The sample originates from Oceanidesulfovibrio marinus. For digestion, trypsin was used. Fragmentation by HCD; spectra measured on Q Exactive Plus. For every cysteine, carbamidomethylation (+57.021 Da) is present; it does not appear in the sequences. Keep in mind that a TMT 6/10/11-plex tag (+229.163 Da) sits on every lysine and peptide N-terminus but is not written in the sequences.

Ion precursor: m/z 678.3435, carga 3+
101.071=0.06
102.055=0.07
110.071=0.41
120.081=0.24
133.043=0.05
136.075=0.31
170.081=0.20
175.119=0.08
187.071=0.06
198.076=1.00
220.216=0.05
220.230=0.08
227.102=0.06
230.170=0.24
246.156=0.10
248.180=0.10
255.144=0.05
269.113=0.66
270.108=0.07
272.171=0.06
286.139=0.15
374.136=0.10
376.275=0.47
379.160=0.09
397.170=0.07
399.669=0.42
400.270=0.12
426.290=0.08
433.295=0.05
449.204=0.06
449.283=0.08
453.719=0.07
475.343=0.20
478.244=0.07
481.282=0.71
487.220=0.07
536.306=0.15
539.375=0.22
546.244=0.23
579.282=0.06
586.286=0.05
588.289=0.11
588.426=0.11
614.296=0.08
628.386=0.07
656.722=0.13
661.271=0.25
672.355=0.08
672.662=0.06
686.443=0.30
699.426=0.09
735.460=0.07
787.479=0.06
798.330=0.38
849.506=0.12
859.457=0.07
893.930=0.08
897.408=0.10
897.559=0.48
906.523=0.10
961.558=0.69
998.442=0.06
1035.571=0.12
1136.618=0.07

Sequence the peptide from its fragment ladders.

The neutral mass of the precursor (m/z 678.3435, 3+) is 2032.009 Da.

Here is the y series, read from the C-terminus and starting from water plus a proton (19.018):
y1 175.119: +156.101 = R
y2 272.171: +97.052 = P
y4 546.244: +274.073 = possibly C(+57.02) + N
y5 661.271: +115.027 = D
y6 798.330: +137.059 = H
y8 998.442: +200.112 = possibly L/I + S, or T + V
From the last y ion up to MH+: 1034.57 = residues left unassigned

The b series is read from the N-terminus and starts from a proton (1.007):
b2 426.290: +425.283 = possibly P + V, after taking off the terminal +229.16
b3 539.375: +113.085 = L/I
b4 686.443: +147.068 = F
b5 849.506: +163.063 = Y
b6 906.523: +57.017 = G
b7 1035.571: +129.048 = E
b8 1136.618: +101.047 = T

Given the precursor mass, the b ion at 1136.618 and the y ion at 798.330 break bonds that are 99.08 apart: V

Together the steps give {425.283}LFYGETVHD{274.073}PR, with each open stretch written as its mass. Leu and Ile weigh the same, so both are written L.

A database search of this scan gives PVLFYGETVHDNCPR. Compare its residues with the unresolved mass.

- [TMT6plex]-PV: calculated 425.284, observed 425.283
- NC[Carbamidomethyl]: calculated 274.074, observed 274.073
Total: 2032.004 Da calculated, 2032.009 Da from the precursor.

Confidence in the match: near certain
Interpreted peaks: [(399.669, "y6++"), (110.071, "imm(H)"), (798.330, "y6"), (136.075, "imm(Y)"), (686.443, "b4"), (661.271, "y5"), (230.170, "cleaved tag"), (120.081, "imm(F)"), (546.244, "y4"), (539.375, "b3"), (849.506, "b5"), (1035.571, "b7"), (906.523, "b6"), (175.119, "y1"), (426.290, "b2"), (1136.618, "b8"), (102.055, "imm(E)"), (449.204, "y7++"), (672.662, "parent-NH3+++"), (272.171, "y2"), (998.442, "y8"), (133.043, "imm(C(cam))"), (255.144, "y2-NH3")]